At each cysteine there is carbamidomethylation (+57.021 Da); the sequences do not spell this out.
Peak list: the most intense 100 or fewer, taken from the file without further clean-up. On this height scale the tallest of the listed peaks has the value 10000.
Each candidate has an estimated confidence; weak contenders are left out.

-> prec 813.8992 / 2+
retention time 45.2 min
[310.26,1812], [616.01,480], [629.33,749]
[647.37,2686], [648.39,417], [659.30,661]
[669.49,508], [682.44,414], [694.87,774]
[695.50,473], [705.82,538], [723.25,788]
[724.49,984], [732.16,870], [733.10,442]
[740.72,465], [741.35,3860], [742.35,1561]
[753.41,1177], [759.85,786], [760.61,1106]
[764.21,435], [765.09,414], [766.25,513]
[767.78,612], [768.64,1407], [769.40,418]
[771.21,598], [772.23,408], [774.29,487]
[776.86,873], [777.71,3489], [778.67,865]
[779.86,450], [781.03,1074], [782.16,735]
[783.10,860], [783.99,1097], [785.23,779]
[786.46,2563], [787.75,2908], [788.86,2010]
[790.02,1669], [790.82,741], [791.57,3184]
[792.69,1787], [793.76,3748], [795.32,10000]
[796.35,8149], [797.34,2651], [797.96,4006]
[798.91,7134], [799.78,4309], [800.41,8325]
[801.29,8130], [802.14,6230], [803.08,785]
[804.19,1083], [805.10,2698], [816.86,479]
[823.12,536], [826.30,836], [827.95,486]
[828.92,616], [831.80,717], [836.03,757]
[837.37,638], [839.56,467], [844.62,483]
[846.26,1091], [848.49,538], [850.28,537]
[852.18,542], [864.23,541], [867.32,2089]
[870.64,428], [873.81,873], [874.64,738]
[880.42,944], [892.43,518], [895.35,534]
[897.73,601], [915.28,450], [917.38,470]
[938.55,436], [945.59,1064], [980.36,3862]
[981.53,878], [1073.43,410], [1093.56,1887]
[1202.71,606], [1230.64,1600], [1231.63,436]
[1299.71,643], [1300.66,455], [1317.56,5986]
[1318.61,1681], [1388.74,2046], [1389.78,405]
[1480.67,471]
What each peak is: 682.44 [y5], 753.41 [y6 +A], 867.32 [y7 +N], 980.36 [y8 +I], 1093.56 [y9 +I], 1230.64 [y10 +H], 616.01 [y10 2+], 1317.56 [y11 +S], 1388.74 [y12 +A], 694.87 [y12 2+], 647.37 [b6], 760.61 [b7 +I], 945.59 [b9 +NA], 1073.43 [b10 +Q], 1202.71 [b11 +E], 1480.67 [b13 +DY], 850.28 [y7-NH3], 629.33 [b6-H2O], 310.26 [y2 or b3], 805.10 [prec-H2O 2+], 648.39 [b6 M+1], 981.53 [y8 M+1], 1231.63 [y10 M+1], 1318.61 [y11 M+1], 1389.78 [y12 M+1]
Match: THASHIINAQEDYK (very strong, 99%)
Modifications: none
Monoisotopic mass: 1625.7798 Da
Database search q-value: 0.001
From protein: Guanine nucleotide exchange factor SRM1 (SRM1, P21827)
Protein positions: 24-37
Observed mass: 1625.784 Da
Residues whose order the peaks leave open: T1-H2, D12-Y13

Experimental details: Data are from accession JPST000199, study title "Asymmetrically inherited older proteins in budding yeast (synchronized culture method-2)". The sample derives from Saccharomyces cerevisiae. Sample conditions: run type: fraction series; material: mother cells; time: one synchronized cell cycle from virgin G1 cells; fraction: 12. Enzymatic digestion was performed using trypsin. Mass spectrometer: LTQ Orbitrap. Fragment m/z values are accurate only to about 0.5.